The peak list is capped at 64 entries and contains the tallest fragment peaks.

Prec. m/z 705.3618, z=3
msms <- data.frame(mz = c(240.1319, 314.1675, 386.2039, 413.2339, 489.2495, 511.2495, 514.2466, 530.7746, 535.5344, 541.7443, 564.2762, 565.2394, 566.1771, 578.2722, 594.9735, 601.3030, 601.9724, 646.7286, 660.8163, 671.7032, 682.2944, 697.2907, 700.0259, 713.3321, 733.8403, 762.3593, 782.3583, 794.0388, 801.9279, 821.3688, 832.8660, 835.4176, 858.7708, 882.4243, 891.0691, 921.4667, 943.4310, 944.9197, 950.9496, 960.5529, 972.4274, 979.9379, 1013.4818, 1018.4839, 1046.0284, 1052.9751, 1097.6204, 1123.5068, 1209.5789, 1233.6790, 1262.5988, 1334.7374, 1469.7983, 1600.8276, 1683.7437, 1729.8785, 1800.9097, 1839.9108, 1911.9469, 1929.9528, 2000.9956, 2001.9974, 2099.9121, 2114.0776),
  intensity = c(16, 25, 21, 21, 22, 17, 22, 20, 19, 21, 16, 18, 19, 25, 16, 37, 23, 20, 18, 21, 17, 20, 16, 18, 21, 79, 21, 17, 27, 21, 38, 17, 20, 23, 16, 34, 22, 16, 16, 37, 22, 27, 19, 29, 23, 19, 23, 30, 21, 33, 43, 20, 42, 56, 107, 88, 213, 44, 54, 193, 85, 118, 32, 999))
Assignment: LAEAEMHVHHLESLLEQK, near certain, 99%
PTMs: none | Molecular formula: C92H148N26O29S | Calculated monoisotopic mass: 2113.0626 Da | Precursor mass error: +0.4 ppm | Protein: ELKS/Rab6-interacting/CAST family member 1 (ERC1, Q8IUD2) | Position in protein: 336-353 | Protein's organism: Homo sapiens
Annotated peaks: 2114.0776 [p]; 1800.9097 [y15]; 1929.9528 [y16]; 2001.9974 [y17 13C]; 1729.8785 [y14]; 2000.9956 [y17]; 1600.8276 [y13]; 1911.9469 [y16-H2O]; 1839.9108 [b16]; 1469.7983 [y12]; 1233.6790 [y10]; 1018.4839 [b9]; 578.2722 [b10^2+]; 314.1675 [b3]; 514.2466 [b5]; 782.3583 [b7]; 386.2039 [y3-H2O]; 733.8403 [b13-H2O^2+]

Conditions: Organism(s): Homo sapiens. The peptides come from proteins digested with trypsin. Acquisition instrument: timsTOF Pro. Fragment m/z values are singly charged equivalents where a charge could be assigned, and as recorded otherwise.